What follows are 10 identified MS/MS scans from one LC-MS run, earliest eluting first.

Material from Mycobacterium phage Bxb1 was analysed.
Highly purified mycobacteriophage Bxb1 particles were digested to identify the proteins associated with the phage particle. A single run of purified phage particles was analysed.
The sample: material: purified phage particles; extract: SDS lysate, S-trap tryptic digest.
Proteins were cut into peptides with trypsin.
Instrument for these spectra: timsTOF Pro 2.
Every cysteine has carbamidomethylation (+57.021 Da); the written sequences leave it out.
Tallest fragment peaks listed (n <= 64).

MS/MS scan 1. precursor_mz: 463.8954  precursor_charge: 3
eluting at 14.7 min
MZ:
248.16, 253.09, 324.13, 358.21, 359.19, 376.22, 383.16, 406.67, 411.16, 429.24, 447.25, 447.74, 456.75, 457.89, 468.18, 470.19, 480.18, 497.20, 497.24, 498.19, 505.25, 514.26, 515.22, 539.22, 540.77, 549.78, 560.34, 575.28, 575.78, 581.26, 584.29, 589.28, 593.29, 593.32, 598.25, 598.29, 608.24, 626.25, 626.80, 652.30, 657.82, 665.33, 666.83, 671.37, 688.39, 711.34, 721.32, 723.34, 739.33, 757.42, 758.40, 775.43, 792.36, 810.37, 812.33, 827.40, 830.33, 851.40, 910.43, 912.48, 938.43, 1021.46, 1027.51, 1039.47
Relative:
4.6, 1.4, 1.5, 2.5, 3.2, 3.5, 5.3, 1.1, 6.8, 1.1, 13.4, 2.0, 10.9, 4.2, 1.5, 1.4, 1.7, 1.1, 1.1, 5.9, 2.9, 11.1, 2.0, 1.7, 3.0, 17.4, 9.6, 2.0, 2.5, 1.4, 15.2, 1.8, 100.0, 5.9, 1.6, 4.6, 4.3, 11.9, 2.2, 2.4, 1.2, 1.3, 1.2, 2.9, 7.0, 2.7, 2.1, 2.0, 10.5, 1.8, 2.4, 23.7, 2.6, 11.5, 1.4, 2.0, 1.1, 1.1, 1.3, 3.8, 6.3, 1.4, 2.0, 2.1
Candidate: GFSADHSQIAQTK [very high]
Share of listed intensity explained: 71%
Precursor neutral mass: 1388.664 Da
Stretches of unproven order: T12-K13
Ion assignments: y(2) (248.16), y(3) (376.22), y(4) (447.25), y(5) (560.34), y(6) (688.39), y(7) (775.43), y(8) (912.48), y(8)(2+) (456.75), y(9) (1027.51), y(9)(2+) (514.26), y(10)(2+) (549.78), y(11)(2+) (593.29), y(12)(2+) (666.83), b(8) (830.33), y(3)-H2O (358.21), y(3)-NH3 (359.19), y(4)-H2O (429.24), y(6)-NH3 (671.37), y(7)-H2O (757.42), y(7)-NH3 (758.40), y(8)-H2O(2+) (447.74), y(9)-H2O(2+) (505.25), y(10)-H2O(2+) (540.77), y(11)-H2O(2+) (584.29), y(12)-H2O(2+) (657.82), b(8)-H2O (812.33), b(8)-H2O(2+) (406.67), precursor-H2O(3+) (457.89), internal DH (253.09), internal ADH (324.13), internal SADH (411.16), internal DHSQ (468.18)

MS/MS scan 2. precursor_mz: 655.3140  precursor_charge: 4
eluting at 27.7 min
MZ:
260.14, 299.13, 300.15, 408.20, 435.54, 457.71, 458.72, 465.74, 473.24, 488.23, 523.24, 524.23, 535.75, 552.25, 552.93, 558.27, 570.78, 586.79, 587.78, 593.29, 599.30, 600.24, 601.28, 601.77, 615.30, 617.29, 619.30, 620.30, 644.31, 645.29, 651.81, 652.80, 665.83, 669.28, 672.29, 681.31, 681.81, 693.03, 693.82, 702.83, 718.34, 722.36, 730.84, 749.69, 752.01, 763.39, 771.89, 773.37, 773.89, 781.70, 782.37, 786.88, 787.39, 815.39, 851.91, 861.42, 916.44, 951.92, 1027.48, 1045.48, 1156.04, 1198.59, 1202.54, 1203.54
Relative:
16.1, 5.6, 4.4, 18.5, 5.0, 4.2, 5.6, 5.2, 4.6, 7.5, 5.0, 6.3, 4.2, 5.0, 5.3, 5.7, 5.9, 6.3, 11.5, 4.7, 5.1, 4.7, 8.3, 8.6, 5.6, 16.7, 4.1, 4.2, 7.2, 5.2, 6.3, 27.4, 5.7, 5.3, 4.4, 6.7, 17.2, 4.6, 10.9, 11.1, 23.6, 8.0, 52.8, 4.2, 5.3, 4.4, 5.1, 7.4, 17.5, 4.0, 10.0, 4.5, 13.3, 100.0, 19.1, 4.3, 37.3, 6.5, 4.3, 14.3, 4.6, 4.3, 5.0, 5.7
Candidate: MKPTSGKEADGAMVGIETPTGSYYK [high]
Share of listed intensity explained: 59%
Precursor neutral mass: 2617.227 Da
Stretches of unproven order: M1-K2, P3-A9, G11-M13, V14-G15, G21-S22, Y23-K25
Ion assignments: y(3) (473.24), y(5) (617.29), y(6) (718.34), y(7) (815.39), y(7)(2+) (408.20), y(8) (916.44), y(8)(2+) (458.72), y(9)(2+) (523.24), b(2) (260.14), b(9)(2+) (465.74), b(10) (1045.48), b(13)(2+) (652.80), b(13)(3+) (435.54), b(15)(2+) (730.84), b(16)(2+) (787.39), b(17)(2+) (851.91), y(5)-H2O(2+) (300.15), y(10)-H2O(2+) (570.78), y(11)-H2O(2+) (599.30), b(10)-H2O (1027.48), b(14)-NH3(2+) (693.82)

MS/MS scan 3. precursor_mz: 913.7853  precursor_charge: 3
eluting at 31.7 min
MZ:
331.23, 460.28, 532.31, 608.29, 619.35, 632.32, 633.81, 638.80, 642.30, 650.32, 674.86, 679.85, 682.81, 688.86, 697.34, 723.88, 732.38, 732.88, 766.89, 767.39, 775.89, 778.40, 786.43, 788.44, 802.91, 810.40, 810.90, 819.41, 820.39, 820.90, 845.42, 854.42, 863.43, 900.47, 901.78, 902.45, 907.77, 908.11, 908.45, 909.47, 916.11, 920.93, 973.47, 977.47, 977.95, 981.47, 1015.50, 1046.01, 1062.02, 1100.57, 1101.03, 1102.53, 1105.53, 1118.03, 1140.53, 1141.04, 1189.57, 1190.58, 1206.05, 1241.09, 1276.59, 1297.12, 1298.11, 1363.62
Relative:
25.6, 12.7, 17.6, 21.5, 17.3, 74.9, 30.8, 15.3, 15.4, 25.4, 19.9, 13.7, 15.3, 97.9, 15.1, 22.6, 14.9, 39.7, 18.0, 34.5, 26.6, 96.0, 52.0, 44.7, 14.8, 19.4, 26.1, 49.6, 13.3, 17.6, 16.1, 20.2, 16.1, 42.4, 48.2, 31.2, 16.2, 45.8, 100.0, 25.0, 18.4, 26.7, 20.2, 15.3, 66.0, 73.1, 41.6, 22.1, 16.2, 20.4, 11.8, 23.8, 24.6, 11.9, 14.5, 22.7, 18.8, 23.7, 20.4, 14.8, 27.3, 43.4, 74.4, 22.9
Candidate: KAASYSGLPPQYLSSSSDNPASAEAIK [very high]
Share of listed intensity explained: 55%
Precursor neutral mass: 2738.334 Da
Stretches of unproven order: K1-L8, P9-Q11, P20-A23, A25-I26
Ion assignments: y(3) (331.23), y(4) (460.28), y(8) (786.43), y(9) (900.47), y(10) (1015.50), y(11) (1102.53), y(12) (1189.57), y(13) (1276.59), y(13)(2+) (638.80), y(14) (1363.62), y(16)(2+) (820.39), y(19)(2+) (981.47), b(8) (778.40), b(11) (1100.57), b(12)(2+) (632.32), b(13)(2+) (688.86), b(14)(2+) (732.38), b(15)(2+) (775.89), b(16)(2+) (819.41), b(19)(2+) (977.47), b(23)(2+) (1140.53), b(26)(2+) (1297.12), y(22)-H2O(2+) (1101.03), b(13)-H2O(2+) (679.85), b(15)-H2O(2+) (766.89), b(15)-NH3(2+) (767.39), b(16)-H2O(2+) (810.40), b(16)-NH3(2+) (810.90), b(17)-NH3(2+) (854.42), precursor-H2O(3+) (907.77), precursor-NH3(3+) (908.11), b(23)(2+)+i (1141.04), y(12)+i (1190.58)

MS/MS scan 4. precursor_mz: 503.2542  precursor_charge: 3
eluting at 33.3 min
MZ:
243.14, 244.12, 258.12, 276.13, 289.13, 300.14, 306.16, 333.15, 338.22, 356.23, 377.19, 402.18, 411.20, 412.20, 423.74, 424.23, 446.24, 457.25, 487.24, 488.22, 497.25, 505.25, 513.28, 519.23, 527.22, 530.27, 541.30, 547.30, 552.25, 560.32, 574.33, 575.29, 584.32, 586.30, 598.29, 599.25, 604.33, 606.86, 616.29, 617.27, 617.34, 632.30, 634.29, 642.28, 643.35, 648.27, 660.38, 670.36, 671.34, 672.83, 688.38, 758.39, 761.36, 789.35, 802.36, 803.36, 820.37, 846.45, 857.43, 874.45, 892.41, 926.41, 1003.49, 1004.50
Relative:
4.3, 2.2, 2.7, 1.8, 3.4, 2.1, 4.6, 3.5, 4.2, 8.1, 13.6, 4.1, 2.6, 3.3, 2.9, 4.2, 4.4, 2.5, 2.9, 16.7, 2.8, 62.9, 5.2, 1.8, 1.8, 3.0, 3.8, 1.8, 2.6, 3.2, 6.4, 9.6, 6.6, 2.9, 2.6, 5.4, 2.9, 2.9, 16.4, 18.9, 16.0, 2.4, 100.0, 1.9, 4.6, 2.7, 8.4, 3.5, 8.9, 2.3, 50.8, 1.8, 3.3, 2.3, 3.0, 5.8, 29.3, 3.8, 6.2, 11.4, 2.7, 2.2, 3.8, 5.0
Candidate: NKIFGGAWEQAMR [very high]
Share of listed intensity explained: 77%
Precursor neutral mass: 1506.741 Da
Stretches of unproven order: N1-K2, F4-G5, M12-R13
Ion assignments: y(2) (306.16), y(3) (377.19), y(4) (505.25), y(5) (634.29), y(6) (820.37), b(2) (243.14), b(3) (356.23), b(5) (560.32), b(6) (617.34), b(7) (688.38), b(8) (874.45), b(9) (1003.49), y(2)-NH3 (289.13), y(4)-H2O (487.24), y(4)-NH3 (488.22), y(5)-H2O (616.29), y(5)-NH3 (617.27), y(6)-H2O (802.36), y(6)-NH3(2+) (402.18), b(3)-H2O (338.22), b(7)-H2O (670.36), b(7)-NH3 (671.34), b(8)-NH3 (857.43), a(7) (660.38), a(8) (846.45), precursor-H2O(3+) (497.25), internal AW (258.12), internal FGGA (333.15)

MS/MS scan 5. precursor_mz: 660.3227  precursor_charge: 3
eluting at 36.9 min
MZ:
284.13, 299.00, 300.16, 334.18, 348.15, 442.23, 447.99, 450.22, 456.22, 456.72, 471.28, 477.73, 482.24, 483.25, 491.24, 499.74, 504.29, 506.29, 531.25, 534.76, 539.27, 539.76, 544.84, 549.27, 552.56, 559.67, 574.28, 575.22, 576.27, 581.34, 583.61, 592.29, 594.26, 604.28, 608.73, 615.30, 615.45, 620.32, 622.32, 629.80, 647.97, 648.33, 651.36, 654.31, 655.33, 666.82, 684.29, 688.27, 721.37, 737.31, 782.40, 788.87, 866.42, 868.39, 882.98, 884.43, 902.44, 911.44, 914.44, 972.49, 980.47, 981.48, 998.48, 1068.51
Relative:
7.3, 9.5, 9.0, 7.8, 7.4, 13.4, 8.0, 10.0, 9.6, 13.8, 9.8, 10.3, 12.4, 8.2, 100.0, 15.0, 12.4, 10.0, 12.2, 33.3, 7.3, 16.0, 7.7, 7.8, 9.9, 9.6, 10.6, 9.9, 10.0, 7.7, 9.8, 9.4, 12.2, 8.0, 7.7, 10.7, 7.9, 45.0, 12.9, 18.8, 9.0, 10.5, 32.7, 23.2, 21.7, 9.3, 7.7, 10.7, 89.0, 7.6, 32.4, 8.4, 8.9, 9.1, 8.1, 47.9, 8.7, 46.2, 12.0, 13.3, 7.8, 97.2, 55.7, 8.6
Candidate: APHVVFMESPYTGIESSK [very high]
Share of listed intensity explained: 64%
Precursor neutral mass: 1977.946 Da
Stretches of unproven order: A1-V5, G13-I14, E15-K18
Ion assignments: y(4) (450.22), y(6) (620.32), y(7) (721.37), y(8) (884.43), y(9) (981.48), y(9)(2+) (491.24), y(10) (1068.51), y(10)(2+) (534.76), b(5) (504.29), b(6) (651.36), b(7) (782.40), b(8) (911.44), b(8)(2+) (456.22), b(9) (998.48), b(9)(2+) (499.74), b(11)(2+) (629.80), y(8)-H2O (866.42), y(9)-H2O(2+) (482.24), b(9)-H2O (980.47), b(10)-H2O(2+) (539.27), precursor-H2O(3+) (654.31), internal GIE (300.16), internal SPY (348.15)

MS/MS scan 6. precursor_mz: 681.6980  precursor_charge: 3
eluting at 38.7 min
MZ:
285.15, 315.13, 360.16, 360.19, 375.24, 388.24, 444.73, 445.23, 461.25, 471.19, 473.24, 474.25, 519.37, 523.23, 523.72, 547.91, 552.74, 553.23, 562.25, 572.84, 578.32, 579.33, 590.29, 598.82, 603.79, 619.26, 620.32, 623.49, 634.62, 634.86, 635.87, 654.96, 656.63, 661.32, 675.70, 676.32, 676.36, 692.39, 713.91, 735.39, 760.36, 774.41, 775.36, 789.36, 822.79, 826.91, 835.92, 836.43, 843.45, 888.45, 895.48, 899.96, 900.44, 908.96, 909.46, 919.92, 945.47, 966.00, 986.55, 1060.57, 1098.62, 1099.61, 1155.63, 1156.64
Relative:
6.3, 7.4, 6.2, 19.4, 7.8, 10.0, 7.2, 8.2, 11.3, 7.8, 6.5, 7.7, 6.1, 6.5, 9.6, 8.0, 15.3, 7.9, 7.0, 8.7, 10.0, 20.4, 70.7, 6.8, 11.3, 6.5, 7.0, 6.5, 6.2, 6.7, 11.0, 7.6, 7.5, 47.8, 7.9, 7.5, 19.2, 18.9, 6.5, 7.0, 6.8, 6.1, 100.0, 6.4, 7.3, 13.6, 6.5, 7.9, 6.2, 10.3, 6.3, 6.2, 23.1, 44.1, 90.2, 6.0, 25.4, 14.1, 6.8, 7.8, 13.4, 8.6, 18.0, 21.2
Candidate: LIFGAKPEELGINAETGQR [high]
Share of listed intensity explained: 61%
Precursor neutral mass: 2042.072 Da
Stretches of unproven order: F3-L10, G17-R19
Ion assignments: y(3) (360.19), y(4) (461.25), y(5) (590.29), y(6) (661.32), y(7) (775.36), y(8) (888.45), y(8)(2+) (444.73), y(9) (945.47), y(9)(2+) (473.24), y(17)(2+) (908.96), b(10) (1098.62), b(11) (1155.63), b(11)(2+) (578.32), b(12)(2+) (634.86), y(16)-NH3(2+) (826.91), y(17)-H2O(2+) (899.96), y(17)-NH3(2+) (900.44), precursor-H2O(3+) (675.70), internal NAE (315.13), y(8)(2+)+i (445.23), y(17)(2+)+i (909.46), b(11)+i (1156.64)

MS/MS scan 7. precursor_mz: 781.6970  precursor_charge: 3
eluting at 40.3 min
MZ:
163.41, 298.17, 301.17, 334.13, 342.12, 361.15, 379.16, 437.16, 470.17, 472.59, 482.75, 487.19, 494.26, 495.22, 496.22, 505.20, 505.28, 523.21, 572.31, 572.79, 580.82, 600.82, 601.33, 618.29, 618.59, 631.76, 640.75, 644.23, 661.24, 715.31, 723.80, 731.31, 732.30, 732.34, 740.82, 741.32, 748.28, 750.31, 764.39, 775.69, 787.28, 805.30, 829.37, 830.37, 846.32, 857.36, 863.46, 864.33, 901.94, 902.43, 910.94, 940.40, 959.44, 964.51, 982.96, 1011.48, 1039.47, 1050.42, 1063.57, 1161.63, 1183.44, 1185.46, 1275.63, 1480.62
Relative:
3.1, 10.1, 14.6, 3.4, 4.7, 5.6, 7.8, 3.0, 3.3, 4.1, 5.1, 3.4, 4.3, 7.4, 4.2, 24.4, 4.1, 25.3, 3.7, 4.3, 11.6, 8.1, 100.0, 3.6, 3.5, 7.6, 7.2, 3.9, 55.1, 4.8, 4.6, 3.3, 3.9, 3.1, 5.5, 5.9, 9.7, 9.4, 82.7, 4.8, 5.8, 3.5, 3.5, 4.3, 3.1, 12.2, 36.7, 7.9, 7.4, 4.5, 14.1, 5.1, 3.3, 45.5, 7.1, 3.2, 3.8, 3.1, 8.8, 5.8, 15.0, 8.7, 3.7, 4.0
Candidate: GGTYGSPEDGFDPVTVYPEVTR [high]
Share of listed intensity explained: 73%
Precursor neutral mass: 2342.069 Da
Stretches of unproven order: G1-Y4, G5-S6, P7-D9, G10-D12, P18-R22
Ion assignments: y(5) (601.33), y(5)(2+) (301.17), y(6) (764.39), y(7) (863.46), y(8) (964.51), y(8)(2+) (482.75), y(9) (1063.57), y(10)(2+) (580.82), y(16)(2+) (910.94), y(18)(2+) (982.96), b(4) (379.16), b(6) (523.21), b(9) (864.33), b(12) (1183.44), b(15) (1480.62), y(16)-H2O(2+) (901.94), y(16)-NH3(2+) (902.43), b(4)-H2O (361.15), b(6)-H2O (505.20), b(9)-H2O (846.32), b(11)-H2O (1050.42), a(6) (495.22), precursor-H2O(3+) (775.69), internal PVT (298.17), internal PED (342.12), internal PEDGFD (661.24)

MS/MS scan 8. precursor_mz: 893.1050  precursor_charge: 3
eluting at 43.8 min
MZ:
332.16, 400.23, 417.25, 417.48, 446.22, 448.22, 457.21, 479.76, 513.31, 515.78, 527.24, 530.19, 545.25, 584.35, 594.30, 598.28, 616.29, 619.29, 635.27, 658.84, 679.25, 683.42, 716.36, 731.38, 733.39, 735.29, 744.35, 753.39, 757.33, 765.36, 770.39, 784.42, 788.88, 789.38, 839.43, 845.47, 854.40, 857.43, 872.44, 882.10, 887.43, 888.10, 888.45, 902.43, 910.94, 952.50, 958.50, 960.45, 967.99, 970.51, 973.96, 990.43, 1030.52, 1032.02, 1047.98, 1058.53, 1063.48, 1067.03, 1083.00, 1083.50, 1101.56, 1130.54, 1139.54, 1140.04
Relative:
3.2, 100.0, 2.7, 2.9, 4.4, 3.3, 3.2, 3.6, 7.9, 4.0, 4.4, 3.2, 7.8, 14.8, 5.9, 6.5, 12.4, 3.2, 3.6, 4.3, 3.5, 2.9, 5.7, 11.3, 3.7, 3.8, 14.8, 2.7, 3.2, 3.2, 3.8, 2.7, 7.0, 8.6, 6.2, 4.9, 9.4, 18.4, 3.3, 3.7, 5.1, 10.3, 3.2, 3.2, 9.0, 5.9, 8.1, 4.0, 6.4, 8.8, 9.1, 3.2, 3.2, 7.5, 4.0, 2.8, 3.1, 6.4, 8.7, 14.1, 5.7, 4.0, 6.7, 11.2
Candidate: SVTDAAAQILMNM(+15.99)QGTANLM(+15.99)AIPQR [high]
Share of listed intensity explained: 59%
Precursor neutral mass: 2676.293 Da
Stretches of unproven order: S1-A6, N12-A17, N18-L19, P23-R25
Ion assignments: y(3) (400.23), y(4) (513.31), y(5) (584.35), y(6) (731.38), y(8) (958.50), y(8)(2+) (479.76), y(14)(2+) (788.88), y(15)(2+) (854.40), y(16)(2+) (910.94), y(19)(2+) (1067.03), b(6) (545.25), b(7) (616.29), b(8) (744.35), b(9) (857.43), b(10) (970.51), b(11) (1101.56), b(6)-H2O (527.24), b(7)-H2O (598.28), b(9)-H2O (839.43), b(10)-H2O (952.50), precursor-NH3(3+) (887.43), y(14)(2+)+i (789.38)

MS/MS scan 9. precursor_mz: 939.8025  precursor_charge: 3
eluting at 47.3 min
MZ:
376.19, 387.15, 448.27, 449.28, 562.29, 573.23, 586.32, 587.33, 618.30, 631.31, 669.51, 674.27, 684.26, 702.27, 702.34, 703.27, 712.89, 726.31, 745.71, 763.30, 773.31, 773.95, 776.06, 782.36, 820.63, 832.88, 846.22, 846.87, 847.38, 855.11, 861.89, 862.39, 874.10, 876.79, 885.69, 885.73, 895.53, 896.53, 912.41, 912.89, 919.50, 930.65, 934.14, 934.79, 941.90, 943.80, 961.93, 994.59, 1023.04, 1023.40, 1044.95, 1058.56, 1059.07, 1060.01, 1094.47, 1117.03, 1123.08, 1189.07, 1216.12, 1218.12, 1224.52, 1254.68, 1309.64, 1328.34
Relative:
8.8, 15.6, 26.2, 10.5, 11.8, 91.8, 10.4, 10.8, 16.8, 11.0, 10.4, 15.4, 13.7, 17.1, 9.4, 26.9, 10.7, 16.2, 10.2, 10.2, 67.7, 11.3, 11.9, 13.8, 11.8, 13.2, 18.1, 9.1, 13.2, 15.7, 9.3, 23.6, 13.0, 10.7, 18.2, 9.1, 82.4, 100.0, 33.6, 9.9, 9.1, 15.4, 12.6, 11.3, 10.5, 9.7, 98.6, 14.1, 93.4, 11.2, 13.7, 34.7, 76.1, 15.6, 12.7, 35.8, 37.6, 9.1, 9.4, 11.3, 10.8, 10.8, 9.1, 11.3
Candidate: AEGEWEAPTSTPHGLEMVPVIPISNR [high]
Share of listed intensity explained: 57%
Precursor neutral mass: 2816.386 Da
Stretches of unproven order: A1-E4, P8-H13, G14-L15, P19-V20, P22-I23, S24-R26
Ion assignments: y(3) (376.19), y(5) (586.32), y(8) (895.53), y(8)(2+) (448.27), y(9) (994.59), y(11) (1254.68), y(13)(2+) (712.89), y(19)(2+) (1023.04), y(20)(2+) (1058.56), y(21)(2+) (1123.08), y(22)(2+) (1216.12), b(4) (387.15), b(5) (573.23), b(6) (702.27), b(7) (773.31), b(15)(2+) (782.36), b(16)(2+) (846.87), b(17)(2+) (912.41), b(18)(2+) (961.93), b(20)(2+) (1060.01), b(6)-H2O (684.26), precursor-NH3(3+) (934.14), b(16)(2+)+i (847.38), y(20)(2+)+i (1059.07)

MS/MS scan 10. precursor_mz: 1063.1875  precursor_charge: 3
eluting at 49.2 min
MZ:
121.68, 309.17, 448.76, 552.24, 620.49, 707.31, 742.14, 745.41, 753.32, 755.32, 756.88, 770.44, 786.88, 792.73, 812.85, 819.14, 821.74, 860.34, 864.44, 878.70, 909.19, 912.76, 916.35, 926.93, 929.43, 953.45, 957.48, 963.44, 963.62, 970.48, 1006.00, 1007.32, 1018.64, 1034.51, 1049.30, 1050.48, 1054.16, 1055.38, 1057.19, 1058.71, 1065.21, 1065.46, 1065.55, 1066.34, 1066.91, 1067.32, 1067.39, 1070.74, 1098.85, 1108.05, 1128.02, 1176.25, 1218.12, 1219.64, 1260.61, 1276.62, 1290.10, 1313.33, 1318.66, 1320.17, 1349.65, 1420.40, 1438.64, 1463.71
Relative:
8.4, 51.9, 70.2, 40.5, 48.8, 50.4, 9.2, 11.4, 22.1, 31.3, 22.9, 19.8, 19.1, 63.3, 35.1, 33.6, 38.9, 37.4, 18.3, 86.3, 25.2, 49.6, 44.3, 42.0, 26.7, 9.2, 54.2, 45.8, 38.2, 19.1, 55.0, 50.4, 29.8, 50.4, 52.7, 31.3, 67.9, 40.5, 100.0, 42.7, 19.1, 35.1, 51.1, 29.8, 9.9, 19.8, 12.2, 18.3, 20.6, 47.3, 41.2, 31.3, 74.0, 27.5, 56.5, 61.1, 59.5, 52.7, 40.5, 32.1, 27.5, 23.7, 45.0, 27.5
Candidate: GHEDLSNPISTVPSLAGVHVGTWVEDIDSR [high]
Share of listed intensity explained: 24%
Precursor neutral mass: 3186.541 Da
Stretches of unproven order: G1-L5, S6-N7, P8-I9, T11-G17, V18-H19, T22-D26, I27-D28, S29-R30
Ion assignments: y(11) (1276.62), y(13)(2+) (756.88), y(23)(2+) (1218.12), y(25)(2+) (1318.66), b(5) (552.24), b(7) (753.32), b(9) (963.44), b(10) (1050.48), b(20)(2+) (1006.00), b(21)(2+) (1034.51), b(26)(2+) (1349.65), b(28)(2+) (1463.71), precursor-H2O(3+) (1057.19)